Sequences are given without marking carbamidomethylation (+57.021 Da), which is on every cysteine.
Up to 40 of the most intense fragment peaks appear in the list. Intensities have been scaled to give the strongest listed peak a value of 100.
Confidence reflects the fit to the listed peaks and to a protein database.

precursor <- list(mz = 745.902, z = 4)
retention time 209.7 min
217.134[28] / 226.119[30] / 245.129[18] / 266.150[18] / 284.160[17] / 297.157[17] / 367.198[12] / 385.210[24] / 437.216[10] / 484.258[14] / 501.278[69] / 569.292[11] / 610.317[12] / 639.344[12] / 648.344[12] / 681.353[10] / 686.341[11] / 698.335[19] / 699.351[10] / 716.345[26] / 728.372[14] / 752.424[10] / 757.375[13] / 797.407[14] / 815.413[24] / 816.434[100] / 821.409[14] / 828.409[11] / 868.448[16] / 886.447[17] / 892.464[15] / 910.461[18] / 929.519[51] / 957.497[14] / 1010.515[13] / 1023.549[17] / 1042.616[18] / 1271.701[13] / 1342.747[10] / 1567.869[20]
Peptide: TVESGLEVAAAPSVTPQAGTALLAPFPTQR via the M+1 peak (confidence 0.90)
Modified residues: none
Elemental formula: C132H215N35O43
Calculated monoisotopic mass: 2978.5713 Da
Share of listed intensity explained: 77%
Bond coverage: 11 of 29
From protein: Host cell factor 1 (HCFC1, P51610)
Location: 1386-1415
Protein's organism: Homo sapiens
Observed mass: 2979.579 Da (M+1 peak)
Ions assigned: y(7) 816.434; y(4) 501.278; y(8) 929.519; int PQ 226.119; int PF-28 217.134; b(7) 716.345; int PSVT 385.210; b(8) 815.413; y(15) 1567.869; b(7)-18 698.335; int PF 245.129; int PSV-18 266.150; int PQA 297.157; int PSV 284.160; b(9) 886.447; b(9)-18 868.448; b(10) 957.497; y(6)-17 728.372; b(8)-18 797.407; y(4)-17 484.258; b(11)-18 1010.515; y(12) 1271.701; y(5) 648.344; int PSVTPQ 610.317; b(6)-18 569.292; y(13) 1342.747

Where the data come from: Material from Homo sapiens was analysed. Sample conditions: material: cell line; strain: OVCAR5. The peptides result from digestion with trypsin. Fragmented using HCD.